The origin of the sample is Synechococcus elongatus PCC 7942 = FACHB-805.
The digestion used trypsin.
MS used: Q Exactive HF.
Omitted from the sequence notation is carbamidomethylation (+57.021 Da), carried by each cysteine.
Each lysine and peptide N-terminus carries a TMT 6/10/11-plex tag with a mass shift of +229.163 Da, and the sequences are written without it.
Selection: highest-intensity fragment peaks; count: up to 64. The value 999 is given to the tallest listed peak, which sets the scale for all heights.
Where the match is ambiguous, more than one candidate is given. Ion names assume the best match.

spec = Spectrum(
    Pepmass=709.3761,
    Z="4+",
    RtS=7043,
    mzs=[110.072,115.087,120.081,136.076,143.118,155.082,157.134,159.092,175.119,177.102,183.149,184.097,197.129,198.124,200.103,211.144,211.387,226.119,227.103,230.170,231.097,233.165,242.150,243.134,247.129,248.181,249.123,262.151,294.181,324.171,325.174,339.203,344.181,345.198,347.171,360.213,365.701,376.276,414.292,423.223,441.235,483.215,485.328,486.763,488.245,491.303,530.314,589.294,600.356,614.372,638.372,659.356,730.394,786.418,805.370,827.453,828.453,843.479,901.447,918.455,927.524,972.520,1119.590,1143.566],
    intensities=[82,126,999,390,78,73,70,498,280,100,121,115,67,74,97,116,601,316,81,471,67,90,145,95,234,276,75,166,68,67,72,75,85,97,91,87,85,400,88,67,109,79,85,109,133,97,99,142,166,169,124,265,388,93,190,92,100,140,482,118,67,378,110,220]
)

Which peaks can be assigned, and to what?
120.081 is Imm-F, 175.119 is y1, 230.170 is intact tag, 262.151 is y2, 339.203 is internal-LPQ, 347.171 is internal-QAF, 488.245 is y4, 530.314 is b3, 589.294 is y5, 659.356 is b4, 730.394 is b5, 805.370 is y7, 843.479 is b6, 918.455 is y8, 972.520 is b7, 1119.590 is b8, 1143.566 is y10

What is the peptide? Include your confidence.
TQAEALEFLQAFLPQLSETPESR
Posterior probability: 99%

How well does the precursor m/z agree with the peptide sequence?
The m/z should be 709.3748 in theory, so the error is +1.8 ppm.

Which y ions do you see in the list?
y1, y2, y4, y5, y7, y8 and y10.

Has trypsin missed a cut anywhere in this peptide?
No, none.